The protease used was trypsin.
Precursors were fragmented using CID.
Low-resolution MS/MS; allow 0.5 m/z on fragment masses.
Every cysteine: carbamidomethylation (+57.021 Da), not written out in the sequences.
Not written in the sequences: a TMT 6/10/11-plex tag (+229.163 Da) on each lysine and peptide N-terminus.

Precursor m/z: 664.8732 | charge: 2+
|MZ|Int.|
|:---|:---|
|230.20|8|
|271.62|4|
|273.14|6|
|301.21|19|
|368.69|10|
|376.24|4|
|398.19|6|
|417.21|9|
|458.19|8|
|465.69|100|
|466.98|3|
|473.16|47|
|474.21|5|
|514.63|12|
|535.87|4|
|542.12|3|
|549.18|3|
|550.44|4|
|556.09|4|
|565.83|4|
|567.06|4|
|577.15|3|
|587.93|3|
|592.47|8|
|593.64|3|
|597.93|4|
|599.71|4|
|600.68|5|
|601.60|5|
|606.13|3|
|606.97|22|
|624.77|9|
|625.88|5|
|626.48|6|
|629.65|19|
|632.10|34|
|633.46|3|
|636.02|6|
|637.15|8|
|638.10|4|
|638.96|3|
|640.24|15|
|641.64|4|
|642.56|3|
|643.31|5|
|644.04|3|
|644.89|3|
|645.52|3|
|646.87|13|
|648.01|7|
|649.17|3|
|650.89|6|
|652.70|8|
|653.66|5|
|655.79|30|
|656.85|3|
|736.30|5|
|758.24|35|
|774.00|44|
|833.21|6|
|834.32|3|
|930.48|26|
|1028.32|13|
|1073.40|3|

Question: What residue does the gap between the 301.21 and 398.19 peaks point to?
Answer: Here the gap is 96.98, a match for proline (P) with its residue mass of 97.05.

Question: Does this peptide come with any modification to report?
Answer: Yes, the peptide is modified: phosphorylation on S6.

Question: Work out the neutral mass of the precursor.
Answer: Using (m/z − 1.00728) × 2, the mass is 1327.732 Da.

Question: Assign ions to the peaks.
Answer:
* 273.14 = a1
* 301.21 = b1
* 368.69 = y5-H3PO4^2+
* 376.24 = y1
* 398.19 = b2
* 417.21 = y6-H3PO4^2+
* 465.69 = y7-H3PO4^2+
* 473.16 = y2
* 474.21 = y2 isotope
* 514.63 = y7^2+
* 592.47 = b4
* 593.64 = b4 isotope
* 640.24 = y3
* 655.79 = precursor-H2O^2+
* 736.30 = y5-H3PO4
* 758.24 = b6-H3PO4
* 930.48 = y7-H3PO4
* 1028.32 = y7

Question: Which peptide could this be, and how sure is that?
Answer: APPPPS[Phospho]PK
ID confidence: 0.99
Alternative assignments: nothing close

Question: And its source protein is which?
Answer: Protein cordon-bleu (Cobl, Q5NBX1), residues 327 to 334.